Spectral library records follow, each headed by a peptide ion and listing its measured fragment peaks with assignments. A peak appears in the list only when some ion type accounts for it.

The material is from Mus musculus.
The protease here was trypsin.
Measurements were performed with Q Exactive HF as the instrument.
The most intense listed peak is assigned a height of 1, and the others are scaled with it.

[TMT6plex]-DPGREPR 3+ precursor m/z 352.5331
1) 112.087|0.15 <imm. R-NH3>
2) 155.082|0.04 <PG internal>
3) 158.093|0.10 <y1-NH3>
4) 175.119|0.38 <y1>
5) 230.170|0.29 <whole tag>
6) 255.145|0.11 <y2-NH3>
7) 272.172|0.72 <y2>
8) 311.183|0.20 <PGR internal>
9) 328.190|0.06 <b4 2+>
10) 345.197|1.00 <b1>
11) 347.685|0.11 <y6-NH3 2+>
12) 356.199|0.42 <y6 2+>
13) 383.204|0.05 <y3-H2O>
14) 401.215|0.04 <y3>
15) 440.226|0.19 <PGRE internal>
16) 499.271|0.05 <b3>
17) 597.311|0.27 <y5-NH3>
Certainty: almost certain, 99%

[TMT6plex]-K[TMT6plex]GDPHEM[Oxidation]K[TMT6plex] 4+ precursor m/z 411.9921
1) 110.072|0.59 <imm. H>
2) 230.171|0.30 <whole tag>
3) 322.728|0.04 <b2 2+>
4) 363.211|0.22 <y4-CH4SO 2+>
5) 364.163|0.03 <PHE internal>
6) 376.277|0.17 <y1>
7) 380.243|1.00 <b3 2+>
8) 395.211|0.11 <y4 2+>
9) 428.769|0.07 <b4 2+>
10) 459.314|0.35 <y2-CH4SO>
11) 523.313|0.04 <y2>
12) 588.357|0.39 <y3-CH4SO>
13) 652.355|0.08 <y3>
Certainty: almost certain, 99%